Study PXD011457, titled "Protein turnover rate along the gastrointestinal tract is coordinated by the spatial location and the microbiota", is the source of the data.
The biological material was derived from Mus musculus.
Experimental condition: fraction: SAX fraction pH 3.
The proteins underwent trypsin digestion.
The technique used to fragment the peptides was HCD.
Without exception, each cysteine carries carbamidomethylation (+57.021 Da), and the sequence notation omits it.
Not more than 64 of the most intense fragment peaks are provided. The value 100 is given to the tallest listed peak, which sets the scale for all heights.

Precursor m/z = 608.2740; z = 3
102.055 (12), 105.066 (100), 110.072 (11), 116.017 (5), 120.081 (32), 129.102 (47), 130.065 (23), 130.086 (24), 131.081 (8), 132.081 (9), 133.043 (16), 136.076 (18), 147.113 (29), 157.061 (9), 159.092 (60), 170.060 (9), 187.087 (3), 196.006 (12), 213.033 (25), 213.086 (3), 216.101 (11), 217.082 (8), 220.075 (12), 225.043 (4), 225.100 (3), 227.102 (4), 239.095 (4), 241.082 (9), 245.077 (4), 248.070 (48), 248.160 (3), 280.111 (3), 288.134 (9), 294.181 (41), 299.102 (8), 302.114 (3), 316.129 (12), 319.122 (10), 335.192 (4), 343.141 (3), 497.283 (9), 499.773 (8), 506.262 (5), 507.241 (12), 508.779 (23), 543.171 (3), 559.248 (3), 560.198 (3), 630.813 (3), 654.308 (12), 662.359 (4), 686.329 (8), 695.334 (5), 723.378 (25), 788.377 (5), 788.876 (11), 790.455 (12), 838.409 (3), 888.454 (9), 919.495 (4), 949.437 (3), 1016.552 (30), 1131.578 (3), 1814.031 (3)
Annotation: 102.055 -> E immonium, 120.081 -> F immonium, 129.102 -> y1-H2O, 130.086 -> y1-NH3, 133.043 -> C(cam) immonium, 147.113 -> y1, 159.092 -> W immonium, 213.086 -> DP internal, 217.082 -> ED-CO internal, 220.075 -> a2, 227.102 -> PE internal, 245.077 -> ED internal, 248.070 -> b2, 288.134 -> WE-CO internal, 294.181 -> y2, 316.129 -> WE internal, 497.283 -> KRPD internal, 499.773 -> y8-H2O++, 506.262 -> y4, 508.779 -> y8++, 560.198 -> WEED internal, 630.813 -> y10++, 662.359 -> y5, 686.329 -> y11-H2O++, 695.334 -> y11++, 723.378 -> PEKRPD internal, 788.377 -> y12++, 790.455 -> y6, 919.495 -> y7, 1016.552 -> y8, 1131.578 -> y9
Putative peptide: SCWEEDPEKRPDFK, 0.99
Mods: only the fixed ones
Chemical formula: C79H115N21O27S
Monoisotopic mass: 1821.7992 Da
Cleavages seen: 11 of 13
Protein's organism: Mus musculus
Order not fixed by the main ion series: S1-C2, P11-D12